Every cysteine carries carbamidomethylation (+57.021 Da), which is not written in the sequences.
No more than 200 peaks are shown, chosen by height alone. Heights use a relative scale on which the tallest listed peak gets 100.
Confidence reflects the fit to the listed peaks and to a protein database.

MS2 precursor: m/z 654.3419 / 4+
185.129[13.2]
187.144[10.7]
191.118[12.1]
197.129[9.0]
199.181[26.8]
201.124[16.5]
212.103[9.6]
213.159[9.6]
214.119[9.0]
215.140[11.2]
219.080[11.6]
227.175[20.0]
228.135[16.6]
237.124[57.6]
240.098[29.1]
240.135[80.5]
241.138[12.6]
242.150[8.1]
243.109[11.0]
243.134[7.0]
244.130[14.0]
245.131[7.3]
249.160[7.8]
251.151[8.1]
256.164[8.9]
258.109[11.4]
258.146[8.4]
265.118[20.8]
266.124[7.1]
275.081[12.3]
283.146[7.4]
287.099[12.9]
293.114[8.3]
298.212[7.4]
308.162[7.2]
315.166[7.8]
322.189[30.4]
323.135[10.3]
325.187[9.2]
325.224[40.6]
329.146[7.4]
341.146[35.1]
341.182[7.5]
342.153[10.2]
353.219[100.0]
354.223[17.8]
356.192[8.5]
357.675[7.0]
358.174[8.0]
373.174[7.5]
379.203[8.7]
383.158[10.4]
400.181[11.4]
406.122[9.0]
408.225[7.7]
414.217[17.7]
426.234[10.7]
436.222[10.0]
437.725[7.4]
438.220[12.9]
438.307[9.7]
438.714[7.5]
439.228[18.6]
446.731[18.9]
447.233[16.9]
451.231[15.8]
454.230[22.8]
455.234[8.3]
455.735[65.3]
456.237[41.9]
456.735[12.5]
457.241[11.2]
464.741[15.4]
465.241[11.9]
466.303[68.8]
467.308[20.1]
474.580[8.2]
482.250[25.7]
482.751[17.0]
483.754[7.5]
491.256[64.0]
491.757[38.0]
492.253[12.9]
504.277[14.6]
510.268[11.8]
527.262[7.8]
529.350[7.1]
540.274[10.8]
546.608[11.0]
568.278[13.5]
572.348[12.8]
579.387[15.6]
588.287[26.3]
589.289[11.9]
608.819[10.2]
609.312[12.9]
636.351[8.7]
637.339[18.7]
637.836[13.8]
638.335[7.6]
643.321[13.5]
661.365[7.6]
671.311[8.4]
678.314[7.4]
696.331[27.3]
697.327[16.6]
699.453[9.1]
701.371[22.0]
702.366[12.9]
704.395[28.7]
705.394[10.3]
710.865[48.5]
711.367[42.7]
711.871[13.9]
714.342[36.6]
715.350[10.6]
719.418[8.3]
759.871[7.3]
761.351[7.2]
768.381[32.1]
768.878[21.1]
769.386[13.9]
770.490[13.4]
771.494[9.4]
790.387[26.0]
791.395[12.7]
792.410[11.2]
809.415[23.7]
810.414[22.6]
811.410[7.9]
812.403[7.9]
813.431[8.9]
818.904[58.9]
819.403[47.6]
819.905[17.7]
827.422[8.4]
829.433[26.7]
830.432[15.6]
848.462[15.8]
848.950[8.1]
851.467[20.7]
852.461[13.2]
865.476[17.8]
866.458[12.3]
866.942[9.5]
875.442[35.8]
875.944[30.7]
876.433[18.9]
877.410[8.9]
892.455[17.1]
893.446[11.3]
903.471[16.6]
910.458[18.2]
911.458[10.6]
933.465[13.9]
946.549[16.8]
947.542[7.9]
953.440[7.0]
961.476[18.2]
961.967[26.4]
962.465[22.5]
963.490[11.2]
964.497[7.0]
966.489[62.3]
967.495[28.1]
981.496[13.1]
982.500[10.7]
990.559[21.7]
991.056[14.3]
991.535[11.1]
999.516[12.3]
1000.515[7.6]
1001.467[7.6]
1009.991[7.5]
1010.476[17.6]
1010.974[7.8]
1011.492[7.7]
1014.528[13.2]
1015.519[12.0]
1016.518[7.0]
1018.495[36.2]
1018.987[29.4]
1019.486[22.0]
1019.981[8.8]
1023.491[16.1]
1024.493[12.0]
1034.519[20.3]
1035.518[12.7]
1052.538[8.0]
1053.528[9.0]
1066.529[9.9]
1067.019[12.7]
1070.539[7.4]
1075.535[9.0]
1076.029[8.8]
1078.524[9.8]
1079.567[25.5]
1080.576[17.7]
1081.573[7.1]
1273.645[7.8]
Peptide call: PAALIINGDLTDFGHLHQLHEFR (prob. 99%)
Modifications: none | Elemental formula: C119H180N34O33 | Precursor error: -2.6 ppm | Share of listed intensity explained: 39% | Cleavages seen: 18 of 22 | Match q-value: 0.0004 | Neutral mass: 2613.338 Da | Order not shown by the fragments: P1-A3, G8-D9, F22-R23
Identified fragments: y2 +FR at 322.189; y3 +E at 451.231; y4 +H at 588.287; y5 +L at 701.371; y6 +Q at 829.433; y7 +H at 966.489; y8 +L at 1079.567; y9^2+ +H at 608.819; y10 +G at 1273.645; y10^2+ at 637.339; y11^2+ +F at 710.865; y12^2+ +D at 768.381; y13^2+ +T at 818.904; y14^2+ +L at 875.442; y16^2+ +GD at 961.476; y17^2+ +N at 1018.495; y20^3+ +LII at 792.410; b3 +PAA at 240.135; b4 +L at 353.219; b5 +I at 466.303; b6 +I at 579.387; b9 +NGD at 865.476; y6-NH3 at 812.403; y14-NH3^2+ at 866.942; y17-NH3^2+ at 1009.991; y18-NH3^2+ at 1066.529; b9-NH3 at 848.462; b15-NH3^2+ at 759.871; a4 at 325.224; a5 at 438.307; AAL internal at 256.164; NGD internal at 287.099; ALI internal at 298.212; INGD internal at 400.181; LHEF internal at 527.262; b3 isotope at 241.138; b4 isotope at 354.223; b5 isotope at 467.308; y4 isotope at 589.289; y10^2+ isotope at 637.836; y10^2+ 2nd isotope at 638.335; y11^2+ isotope at 711.367; y11^2+ 2nd isotope at 711.871; y12^2+ isotope at 768.878; y12^2+ 2nd isotope at 769.386; y13^2+ isotope at 819.403; y13^2+ 2nd isotope at 819.905; y6 isotope at 830.432; y14^2+ isotope at 875.944; y7 isotope at 967.495; y17^2+ isotope at 1018.987; y17^2+ 2nd isotope at 1019.486; y17^2+ 3rd isotope at 1019.981; y8 isotope at 1080.576; y8 2nd isotope at 1081.573

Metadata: Digestion of the proteins employed trypsin. Fragmentation type: HCD.